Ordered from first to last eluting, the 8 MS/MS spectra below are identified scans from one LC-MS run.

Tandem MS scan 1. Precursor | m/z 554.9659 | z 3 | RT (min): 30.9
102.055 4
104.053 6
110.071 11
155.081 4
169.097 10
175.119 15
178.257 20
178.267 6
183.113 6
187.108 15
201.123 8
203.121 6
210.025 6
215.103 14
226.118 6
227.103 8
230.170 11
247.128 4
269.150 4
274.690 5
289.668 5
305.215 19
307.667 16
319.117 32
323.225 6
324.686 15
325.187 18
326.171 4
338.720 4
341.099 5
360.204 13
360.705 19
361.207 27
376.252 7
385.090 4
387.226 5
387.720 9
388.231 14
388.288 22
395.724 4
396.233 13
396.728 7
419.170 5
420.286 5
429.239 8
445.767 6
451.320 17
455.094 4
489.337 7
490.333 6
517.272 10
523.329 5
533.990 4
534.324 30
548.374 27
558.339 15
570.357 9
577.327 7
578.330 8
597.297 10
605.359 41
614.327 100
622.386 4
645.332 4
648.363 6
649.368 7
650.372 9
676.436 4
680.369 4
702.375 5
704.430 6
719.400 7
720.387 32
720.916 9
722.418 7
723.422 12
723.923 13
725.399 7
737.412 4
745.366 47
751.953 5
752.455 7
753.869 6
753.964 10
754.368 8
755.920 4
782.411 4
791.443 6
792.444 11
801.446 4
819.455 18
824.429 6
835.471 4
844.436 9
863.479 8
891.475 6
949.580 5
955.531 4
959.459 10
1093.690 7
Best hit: VDGK[TMTpro]DVMPEVNR 99%
Explained peaks:
ion	m/z
y1	175.119
y3	388.231
y4	517.272
y5	614.327
y5^2	307.667
y6	745.366
y7	844.436
y8	959.459
y11^2	782.411
b2	215.103
b4	704.430
b5	819.455
y5-NH3	597.297
b5-H2O	801.446
a2	187.108
a4	676.436
internal PEV	326.171
internal DGK[TMTpro]	605.359
internal DGK[TMTpro]D	720.387
imm E	102.055
imm M	104.053
cleaved tag	305.215

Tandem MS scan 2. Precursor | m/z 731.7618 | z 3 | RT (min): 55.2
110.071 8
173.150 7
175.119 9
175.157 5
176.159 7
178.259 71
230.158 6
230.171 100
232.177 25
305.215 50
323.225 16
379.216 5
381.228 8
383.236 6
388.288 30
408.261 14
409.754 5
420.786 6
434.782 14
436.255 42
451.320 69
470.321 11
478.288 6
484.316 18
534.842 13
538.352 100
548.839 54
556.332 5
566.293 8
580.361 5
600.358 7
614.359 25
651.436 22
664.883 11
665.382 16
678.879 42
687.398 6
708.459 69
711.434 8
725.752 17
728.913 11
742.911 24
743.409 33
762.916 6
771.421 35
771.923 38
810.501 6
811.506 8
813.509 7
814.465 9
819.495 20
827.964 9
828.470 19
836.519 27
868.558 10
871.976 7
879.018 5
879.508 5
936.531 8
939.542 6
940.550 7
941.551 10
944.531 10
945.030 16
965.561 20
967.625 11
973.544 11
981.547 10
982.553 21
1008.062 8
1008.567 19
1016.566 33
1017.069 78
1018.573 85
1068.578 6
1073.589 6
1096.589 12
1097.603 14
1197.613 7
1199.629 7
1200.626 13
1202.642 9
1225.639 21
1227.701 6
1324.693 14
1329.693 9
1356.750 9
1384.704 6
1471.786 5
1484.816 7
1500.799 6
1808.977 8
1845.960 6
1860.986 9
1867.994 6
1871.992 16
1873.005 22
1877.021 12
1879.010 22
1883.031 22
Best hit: [TMTpro]-MK[TMTpro]VEMEQGLSK[TMTpro] selected as M+1 99%
Explained peaks:
ion	m/z
y1	451.320
y2	538.352
y3	651.436
y4	708.459
y5	836.519
y6	965.561
y7	1096.589
y8	1225.639
y10^2	879.018
b1	436.255
b2	868.558
b2^2	434.782
b3	967.625
b3^2	484.316
b4^2	548.839
b5	1227.701
b5^2	614.359
b6	1356.750
b6^2	678.879
b7	1484.816
b7^2	742.911
b8^2	771.421
b9^2	827.964
y5-NH3	819.495
y5-H2O^2	409.754
a1	408.261
precursor-NH3^3	725.752
cleaved tag	305.215
b7^2+i	743.409
b8^2+i	771.923
b9^2+i	828.470

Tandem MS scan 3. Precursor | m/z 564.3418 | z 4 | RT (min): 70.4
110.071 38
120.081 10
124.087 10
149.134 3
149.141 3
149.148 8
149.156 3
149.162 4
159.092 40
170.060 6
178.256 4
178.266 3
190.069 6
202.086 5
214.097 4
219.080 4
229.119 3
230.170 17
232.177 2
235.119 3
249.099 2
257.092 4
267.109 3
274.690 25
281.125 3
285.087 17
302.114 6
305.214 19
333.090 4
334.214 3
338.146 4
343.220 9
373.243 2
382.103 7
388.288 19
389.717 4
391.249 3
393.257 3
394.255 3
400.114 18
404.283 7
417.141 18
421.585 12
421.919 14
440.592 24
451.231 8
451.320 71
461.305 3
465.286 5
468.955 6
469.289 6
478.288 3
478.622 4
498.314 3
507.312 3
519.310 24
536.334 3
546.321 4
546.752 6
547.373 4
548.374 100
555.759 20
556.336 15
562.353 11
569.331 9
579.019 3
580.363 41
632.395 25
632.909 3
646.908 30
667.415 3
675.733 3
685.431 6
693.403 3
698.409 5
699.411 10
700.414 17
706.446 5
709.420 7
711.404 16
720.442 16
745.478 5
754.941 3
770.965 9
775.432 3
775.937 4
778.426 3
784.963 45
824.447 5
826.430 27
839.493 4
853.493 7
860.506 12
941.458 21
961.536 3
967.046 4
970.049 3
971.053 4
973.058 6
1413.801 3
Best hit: [TMTpro]-VDLIDK[TMTpro]FEHPK[TMTpro] selected as M+1 99%
Explained peaks:
ion	m/z
y1	451.320
y2	548.374
y2^2	274.690
y3	685.431
y3^2	343.220
y5	961.536
y6^3	465.286
y7^2	754.941
y9^3	579.019
b1	404.283
b2	519.310
b3	632.395
b4	745.478
b5	860.506
b6^2	646.908
b7^2	720.442
b8^2	784.963
b9^2	853.493
b9^3	569.331
internal DL	229.119
internal HP	235.119
internal EH-H2O	249.099
internal EH	267.109
internal K[TMTpro]FE	709.420
internal DK[TMTpro]FE	824.447
imm H	110.071
imm F	120.081
cleaved tag	305.214

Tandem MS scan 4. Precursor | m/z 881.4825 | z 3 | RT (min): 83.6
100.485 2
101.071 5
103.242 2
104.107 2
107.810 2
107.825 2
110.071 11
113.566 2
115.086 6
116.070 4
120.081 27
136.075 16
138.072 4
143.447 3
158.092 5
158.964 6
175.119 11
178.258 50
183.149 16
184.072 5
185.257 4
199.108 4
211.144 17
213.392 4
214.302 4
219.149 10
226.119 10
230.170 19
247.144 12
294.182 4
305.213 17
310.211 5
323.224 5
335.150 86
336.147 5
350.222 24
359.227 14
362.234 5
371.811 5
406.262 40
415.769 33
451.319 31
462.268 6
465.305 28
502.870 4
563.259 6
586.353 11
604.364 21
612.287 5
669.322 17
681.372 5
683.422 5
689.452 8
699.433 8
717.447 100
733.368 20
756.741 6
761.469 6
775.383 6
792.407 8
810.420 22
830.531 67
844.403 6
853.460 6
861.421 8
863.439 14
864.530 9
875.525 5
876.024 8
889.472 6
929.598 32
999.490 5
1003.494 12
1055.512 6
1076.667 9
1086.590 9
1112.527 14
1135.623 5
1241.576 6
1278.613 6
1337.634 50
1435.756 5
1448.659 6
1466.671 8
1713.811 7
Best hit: [TMTpro]-TPTLIVFVEPQGGHQGILDC[Carbamidomethyl]R selected as M+1 90%
Explained peaks:
ion	m/z
y1	175.119
y2	335.150
y4	563.259
y6	733.368
y7	861.421
y9	1055.512
y10	1112.527
y12	1337.634
y12^2	669.322
y13	1466.671
b1	406.262
b3	604.364
b4	717.447
b5	830.531
b6	929.598
b7	1076.667
y1-NH3	158.092
y7-NH3	844.403
y11-NH3^2	612.287
y13-H2O	1448.659
b3-H2O	586.353
b4-H2O	699.433
a4	689.452
internal PT	199.108
internal VF-CO	219.149
internal PQ	226.119
internal VF	247.144
imm Q	101.071
imm H	110.071
imm F	120.081
cleaved tag	305.213

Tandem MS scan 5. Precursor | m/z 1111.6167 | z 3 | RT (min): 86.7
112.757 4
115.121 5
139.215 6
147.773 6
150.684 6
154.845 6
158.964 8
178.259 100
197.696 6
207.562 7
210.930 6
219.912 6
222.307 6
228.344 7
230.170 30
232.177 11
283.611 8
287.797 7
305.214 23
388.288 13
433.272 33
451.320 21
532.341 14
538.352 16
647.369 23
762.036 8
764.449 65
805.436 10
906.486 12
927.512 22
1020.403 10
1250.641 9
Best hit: [TMTpro]-QVDGTTFQSIYSLDK[TMTpro]LYPESK[TMTpro] selected as M+1 90%
Explained peaks:
ion	m/z
y1	451.320
y2	538.352
y4	764.449
y5	927.512
b1	433.272
b2	532.341
b3	647.369
b5	805.436
b6	906.486
b9-H2O	1250.641
cleaved tag	305.214

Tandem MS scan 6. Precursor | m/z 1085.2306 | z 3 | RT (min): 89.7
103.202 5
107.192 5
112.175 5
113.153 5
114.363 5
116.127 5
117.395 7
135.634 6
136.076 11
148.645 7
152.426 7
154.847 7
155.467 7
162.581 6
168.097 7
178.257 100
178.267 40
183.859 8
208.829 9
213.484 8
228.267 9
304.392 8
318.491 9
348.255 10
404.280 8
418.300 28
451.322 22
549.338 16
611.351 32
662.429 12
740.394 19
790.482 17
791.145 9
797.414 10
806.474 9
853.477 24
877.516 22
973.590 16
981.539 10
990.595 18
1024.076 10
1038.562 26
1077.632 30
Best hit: [TMTpro]-LMLQSISPSDAGEYTAM[Oxidation]VGQLEC[Carbamidomethyl]K[TMTpro] selected as M+1 85%; or [TMTpro]-LMLQSISP[Oxidation]SDAGEYTAMVGQLEC[Carbamidomethyl]K[TMTpro] selected as M+1 5%
The fragments leave the site open.
Explained peaks (first sequence):
ion	m/z
y1	451.322
y2	611.351
y3	740.394
y4	853.477
y5	981.539
y6	1038.562
b1	418.300
b2	549.338
b3	662.429
b4	790.482
b5	877.516
b6	990.595
b7	1077.632
imm Y	136.076

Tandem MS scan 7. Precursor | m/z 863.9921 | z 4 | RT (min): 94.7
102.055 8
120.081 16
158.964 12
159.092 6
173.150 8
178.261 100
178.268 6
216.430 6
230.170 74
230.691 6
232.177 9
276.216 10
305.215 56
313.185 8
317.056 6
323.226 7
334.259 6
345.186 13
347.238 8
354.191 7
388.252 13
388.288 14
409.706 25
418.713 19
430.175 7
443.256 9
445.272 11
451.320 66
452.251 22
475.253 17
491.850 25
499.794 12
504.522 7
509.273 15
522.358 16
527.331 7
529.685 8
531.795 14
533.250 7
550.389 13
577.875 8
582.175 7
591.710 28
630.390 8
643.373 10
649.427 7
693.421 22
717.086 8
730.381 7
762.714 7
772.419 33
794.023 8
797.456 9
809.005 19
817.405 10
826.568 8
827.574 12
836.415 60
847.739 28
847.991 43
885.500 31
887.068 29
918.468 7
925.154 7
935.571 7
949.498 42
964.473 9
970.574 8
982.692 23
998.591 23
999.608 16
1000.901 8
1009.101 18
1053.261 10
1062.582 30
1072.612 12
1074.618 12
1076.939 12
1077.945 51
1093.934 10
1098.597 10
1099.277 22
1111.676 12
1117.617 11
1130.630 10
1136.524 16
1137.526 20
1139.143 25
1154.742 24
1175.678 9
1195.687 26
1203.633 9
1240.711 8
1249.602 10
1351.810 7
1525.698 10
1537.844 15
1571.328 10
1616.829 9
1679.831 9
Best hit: [TMTpro]-M[Oxidation]GPTELLIEMEDWK[TMTpro]GDK[TMTpro]VK[TMTpro] selected as M+1 99%
Explained peaks:
ion	m/z
y1	451.320
y2	550.389
y3	982.692
y3^2	491.850
y5	1154.742
y5^2	577.875
y6^2	794.023
y6^3	529.685
y7^2	887.068
y7^3	591.710
y9^2	1009.101
y10^2	1074.618
y11^2	1139.143
y12^2	1195.687
y12^3	797.456
y18^3	1000.901
b1	452.251
b2	509.273
b5	836.415
b6	949.498
b7	1062.582
b8	1175.678
b12	1679.831
y8-H2O^2	935.571
y11-NH3^2	1130.630
b2-CH4SO	445.272
b4-CH4SO	643.373
b5-CH4SO	772.419
b6-CH4SO	885.500
b7-CH4SO	998.591
b8-CH4SO	1111.676
b9-CH4SO	1240.711
precursor-CH4SO^4	847.739
imm E	102.055
imm W	159.092
cleaved tag	305.215
precursor-CH4SO^4+i	847.991

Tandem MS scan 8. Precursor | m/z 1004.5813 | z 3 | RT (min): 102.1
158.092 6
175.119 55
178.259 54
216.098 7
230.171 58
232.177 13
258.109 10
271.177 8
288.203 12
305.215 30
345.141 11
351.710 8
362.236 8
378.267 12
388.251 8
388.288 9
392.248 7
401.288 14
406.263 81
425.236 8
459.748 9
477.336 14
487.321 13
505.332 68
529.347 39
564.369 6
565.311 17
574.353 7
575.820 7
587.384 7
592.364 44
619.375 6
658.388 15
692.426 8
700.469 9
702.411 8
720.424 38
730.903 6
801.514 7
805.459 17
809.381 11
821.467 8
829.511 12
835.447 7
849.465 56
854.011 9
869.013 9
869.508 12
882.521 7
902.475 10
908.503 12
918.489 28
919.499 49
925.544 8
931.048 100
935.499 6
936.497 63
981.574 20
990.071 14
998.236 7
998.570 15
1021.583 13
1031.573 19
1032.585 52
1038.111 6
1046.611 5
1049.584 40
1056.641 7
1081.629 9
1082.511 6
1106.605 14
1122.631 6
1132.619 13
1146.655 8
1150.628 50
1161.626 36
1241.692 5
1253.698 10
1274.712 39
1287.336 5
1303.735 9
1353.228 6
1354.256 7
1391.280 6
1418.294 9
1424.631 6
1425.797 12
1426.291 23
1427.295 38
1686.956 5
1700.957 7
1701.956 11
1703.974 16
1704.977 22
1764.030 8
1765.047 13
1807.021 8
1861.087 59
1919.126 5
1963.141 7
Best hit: [TMTpro]-TVSQESLTPGK[TMTpro]LEINFEQLLR selected as M+1 99%
Explained peaks:
ion	m/z
y1	175.119
y2	288.203
y3	401.288
y4	529.347
y5	658.388
y6	805.459
y7	919.499
y8	1032.585
y9	1161.626
y10	1274.712
y11^2	854.011
y12	1764.030
y12^2	882.521
y13	1861.087
y13^2	931.048
y14^2	981.574
y15^2	1038.111
y16^2	1081.629
y19^2	1253.698
b1	406.263
b2	505.332
b3	592.364
b4	720.424
b5	849.465
b6	936.497
b7	1049.584
b8	1150.628
b11^2	869.013
b12^2	925.544
b13^2	990.071
b14^2	1046.611
b17^2	1241.692
y1-NH3	158.092
y2-NH3	271.177
y7-NH3	902.475
b2-H2O	487.321
b3-H2O	574.353
b4-H2O	702.411
b6-H2O	918.489
b7-H2O	1031.573
b8-H2O	1132.619
a1	378.267
a2	477.336
a3	564.369
a4	692.426
a5	821.467
a6	908.503
a7	1021.583
a8	1122.631
precursor-H2O^3	998.236
precursor-NH3^3	998.570
internal SQ	216.098
internal QE	258.109
internal SQE	345.141
internal PGK[TMTpro]	587.384
internal PGK[TMTpro]L	700.469
internal PGK[TMTpro]LE	829.511
cleaved tag	305.215
b11^2+i	869.508
y12+i	1765.047

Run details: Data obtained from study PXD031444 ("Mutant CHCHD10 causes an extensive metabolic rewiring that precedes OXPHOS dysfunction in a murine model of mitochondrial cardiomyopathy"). Sample origin: Mus musculus. Experimental condition: material: heart. The digest was prepared with trypsin. Mass spectrometer: Orbitrap Fusion Lumos. Fragmentation method: HCD.